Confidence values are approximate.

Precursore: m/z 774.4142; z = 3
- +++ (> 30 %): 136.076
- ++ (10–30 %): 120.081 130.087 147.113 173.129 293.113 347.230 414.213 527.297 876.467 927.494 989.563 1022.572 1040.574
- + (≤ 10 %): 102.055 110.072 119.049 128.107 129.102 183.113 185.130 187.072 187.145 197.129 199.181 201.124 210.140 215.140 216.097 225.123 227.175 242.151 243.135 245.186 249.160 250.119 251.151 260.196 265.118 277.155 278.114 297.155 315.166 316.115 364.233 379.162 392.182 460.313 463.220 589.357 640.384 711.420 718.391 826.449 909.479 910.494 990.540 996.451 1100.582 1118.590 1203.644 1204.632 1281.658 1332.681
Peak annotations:
147.113: y1
260.196: y2
347.230: y3
460.313: y4
589.357: y5
718.391: y6
876.467: y8
989.563: y9
1118.590: y10
1281.658: y11
277.155: b2
414.213: b3
527.297: b4
640.384: b5
711.420: b6
826.449: b7
927.494: b8
1040.574: b9
1203.644: b10
1332.681: b11
129.102: y1-H2O
130.087: y1-NH3
1100.582: y10-H2O
909.479: b8-H2O
1022.572: b9-H2O
249.160: a2
173.129: int(LS-CO)
183.113: int(LS-H2O)
185.130: int(IA)
187.072: int(AD)
187.145: int(TI-CO)
197.129: int(TI-H2O)
199.181: int(LI-CO)
201.124: int(LS)
215.140: int(TI)
225.123: int(EL-H2O)
227.175: int(LI)
243.135: int(EL)
251.151: int(LH)
265.118: int(YE-CO)
293.113: int(YE)
316.115: int(GEE)
364.233: int(LHL)
102.055: immonium E
110.072: immonium H
136.076: immonium Y
Top hit: YLHLIADTIYELTGEELSIK (99%)
Calculated monoisotopic mass: 2320.2202 Da; Precursor mass error: +0.2 ppm; Share of listed intensity explained: 86%; Bonds covered: 17 of 19; Protein match: Chromosomal replication initiator protein DnaA (dnaA, P05648); Position in protein: 58-77; Organism: Bacillus subtilis; Neutral mass: 2320.221 Da; Order not shown by the fragments: Y1-L2, T13-G14

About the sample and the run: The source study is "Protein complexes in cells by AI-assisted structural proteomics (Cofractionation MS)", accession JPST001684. The specimen is from Bacillus subtilis subsp. subtilis str. 168. Sample details: strain: 168. Peptides were generated by digestion with trypsin. Which instrument? Q Exactive.